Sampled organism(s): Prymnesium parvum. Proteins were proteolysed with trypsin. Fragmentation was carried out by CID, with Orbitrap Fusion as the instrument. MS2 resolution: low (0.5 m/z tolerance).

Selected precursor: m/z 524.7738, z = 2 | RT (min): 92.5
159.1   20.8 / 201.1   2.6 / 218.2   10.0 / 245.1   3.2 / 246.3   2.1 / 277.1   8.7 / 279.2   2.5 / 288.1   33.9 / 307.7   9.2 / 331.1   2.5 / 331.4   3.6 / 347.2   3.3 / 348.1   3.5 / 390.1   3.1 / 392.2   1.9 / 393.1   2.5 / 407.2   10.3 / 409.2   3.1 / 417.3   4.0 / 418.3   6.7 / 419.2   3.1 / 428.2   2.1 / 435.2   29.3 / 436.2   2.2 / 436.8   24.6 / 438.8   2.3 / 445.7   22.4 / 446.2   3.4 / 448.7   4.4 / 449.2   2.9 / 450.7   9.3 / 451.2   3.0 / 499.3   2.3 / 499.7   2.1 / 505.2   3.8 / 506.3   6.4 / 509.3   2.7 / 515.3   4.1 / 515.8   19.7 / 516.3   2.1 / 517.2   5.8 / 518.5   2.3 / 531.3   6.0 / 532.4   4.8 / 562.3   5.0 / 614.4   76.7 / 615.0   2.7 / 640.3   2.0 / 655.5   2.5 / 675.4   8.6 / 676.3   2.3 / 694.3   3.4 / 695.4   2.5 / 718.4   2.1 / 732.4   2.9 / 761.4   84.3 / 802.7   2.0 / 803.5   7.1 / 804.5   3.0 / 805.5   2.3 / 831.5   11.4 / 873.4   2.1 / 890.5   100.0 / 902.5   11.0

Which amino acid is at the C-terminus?
K, lysine.

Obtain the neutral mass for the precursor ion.
The m/z less the proton mass (1.00728), all multiplied by 2, is 1047.533 Da.

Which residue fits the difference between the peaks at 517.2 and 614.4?
The separation is 97.2, consistent with proline (P) at residue mass 97.1.

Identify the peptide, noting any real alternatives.
  SAEFPWLAK	0.99

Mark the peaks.
* 218.2 = y2
* 288.1 = b3
* 307.7 = y5^2+
* 407.2 = a4
* 417.3 = b4-18
* 435.2 = b4
* 436.2 = b4 13C
* 436.8 = y7-18^2+
* 445.7 = y7^2+
* 499.3 = y4-18
* 515.8 = prec-18^2+
* 517.2 = y4
* 614.4 = y5
* 718.4 = b6
* 761.4 = y6
* 831.5 = b7
* 890.5 = y7
* 902.5 = b8

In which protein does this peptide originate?
Chlorophyll a-b binding protein, chloroplastic (AB1Y20_019257, A0AB34JRV6), residues 44 to 52.

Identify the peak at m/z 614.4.
The ion y5 accounts for m/z 614.4: the last 5 residues (PWLAK), charge 1+.